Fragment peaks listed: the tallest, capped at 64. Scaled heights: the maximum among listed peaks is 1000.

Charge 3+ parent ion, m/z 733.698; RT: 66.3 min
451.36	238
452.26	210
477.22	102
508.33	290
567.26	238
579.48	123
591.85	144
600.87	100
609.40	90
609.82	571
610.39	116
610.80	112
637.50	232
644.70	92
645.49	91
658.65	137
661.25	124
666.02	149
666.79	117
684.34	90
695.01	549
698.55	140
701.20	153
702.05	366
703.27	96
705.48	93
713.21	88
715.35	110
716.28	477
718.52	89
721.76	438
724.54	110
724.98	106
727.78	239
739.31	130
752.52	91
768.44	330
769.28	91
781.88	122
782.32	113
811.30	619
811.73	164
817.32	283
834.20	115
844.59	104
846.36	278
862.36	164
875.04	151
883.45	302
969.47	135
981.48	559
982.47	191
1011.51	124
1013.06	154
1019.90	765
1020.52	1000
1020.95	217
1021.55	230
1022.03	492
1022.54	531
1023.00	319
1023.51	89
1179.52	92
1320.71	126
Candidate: (tmtpro)-FDEN(deam)GLPTHDMEGK(tmtpro) (confidence 0.98)
Mods: a TMTpro tag on the N-terminus, deamidation on N4 and a TMTpro tag on K14
Formula: C83[13C]14H149N19[15N]4O32S
Calculated mass: 2198.0811 Da
Taxon: Homo sapiens
Order not fixed by the main ion series: F1-D2, G5-L6, P7-T8
Peak labels: 451.36 = y1, 508.33 = y2, 567.26 = b2, 609.82 = y8^2+, 637.50 = y3, 695.01 = y10^2+, 716.28 = b10^2+, 727.78 = prec-18^3+, 752.52 = y11^2+, 768.44 = y4, 769.28 = y4 M+1, 781.88 = b11^2+, 811.30 = b4, 846.36 = b12^2+, 875.04 = b13^2+, 883.45 = y5, 981.48 = b6, 982.47 = b6 M+1, 1020.52 = y6, 1179.52 = b8

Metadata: Species of origin: Homo sapiens. Sample conditions: material: cultured cells; mixed conditions: mesothelioma patient-derived cell lines 7T, 8T, 13T and healthy primary control cells. The digestion used trypsin. Fragment spectra were generated by CID and measured on Orbitrap Fusion Lumos. MS2 resolution: low (0.5 m/z tolerance).